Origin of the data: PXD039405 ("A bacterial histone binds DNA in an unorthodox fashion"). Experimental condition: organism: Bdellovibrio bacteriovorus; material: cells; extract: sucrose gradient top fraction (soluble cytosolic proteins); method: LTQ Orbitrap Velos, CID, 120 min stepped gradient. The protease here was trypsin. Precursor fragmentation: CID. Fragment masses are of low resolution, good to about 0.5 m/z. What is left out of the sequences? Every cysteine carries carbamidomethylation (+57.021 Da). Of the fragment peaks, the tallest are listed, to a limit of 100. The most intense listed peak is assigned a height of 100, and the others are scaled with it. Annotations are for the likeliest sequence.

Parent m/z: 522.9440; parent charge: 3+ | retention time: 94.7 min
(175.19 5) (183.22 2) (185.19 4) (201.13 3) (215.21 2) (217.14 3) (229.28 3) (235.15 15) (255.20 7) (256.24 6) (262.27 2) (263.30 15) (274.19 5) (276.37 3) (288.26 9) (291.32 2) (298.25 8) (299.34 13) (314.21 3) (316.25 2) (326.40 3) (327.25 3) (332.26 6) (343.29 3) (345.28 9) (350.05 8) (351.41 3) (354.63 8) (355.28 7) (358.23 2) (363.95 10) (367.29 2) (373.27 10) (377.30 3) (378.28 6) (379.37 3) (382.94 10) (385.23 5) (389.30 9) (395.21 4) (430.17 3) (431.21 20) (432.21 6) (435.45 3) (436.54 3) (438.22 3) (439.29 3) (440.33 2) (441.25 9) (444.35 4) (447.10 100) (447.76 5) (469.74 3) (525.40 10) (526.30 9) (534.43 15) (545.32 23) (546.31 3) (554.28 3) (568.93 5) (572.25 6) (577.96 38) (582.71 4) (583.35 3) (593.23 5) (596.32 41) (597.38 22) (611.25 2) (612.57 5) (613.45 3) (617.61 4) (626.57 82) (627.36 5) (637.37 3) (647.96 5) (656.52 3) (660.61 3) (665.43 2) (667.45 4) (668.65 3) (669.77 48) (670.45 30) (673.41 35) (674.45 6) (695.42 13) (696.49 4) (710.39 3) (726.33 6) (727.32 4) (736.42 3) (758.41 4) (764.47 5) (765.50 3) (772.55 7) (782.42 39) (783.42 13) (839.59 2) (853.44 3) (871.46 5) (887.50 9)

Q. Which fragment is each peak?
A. 175.19 [y1 +R], 389.30 [y3 +IT], 299.34 [y5++ +AH], 726.33 [y6 +E], 363.95 [y6++], 839.59 [y7 +L], 534.43 [y9++ +EV], 577.96 [y10++ +S], 626.57 [y11++ +P], 669.77 [y12++ +S], 447.10 [y12+++], 229.28 [b2 +EV], 316.25 [b3 +S], 525.40 [y9-H2O++], 298.25 [b3-H2O], 288.26 [a3], 727.32 [y6 13C]

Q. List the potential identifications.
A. EVSPSEVLEAHITR
Confidence: 99%
Lower-ranked matches: -

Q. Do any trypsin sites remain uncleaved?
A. Missed sites: 0.

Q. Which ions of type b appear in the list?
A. b2 and b3.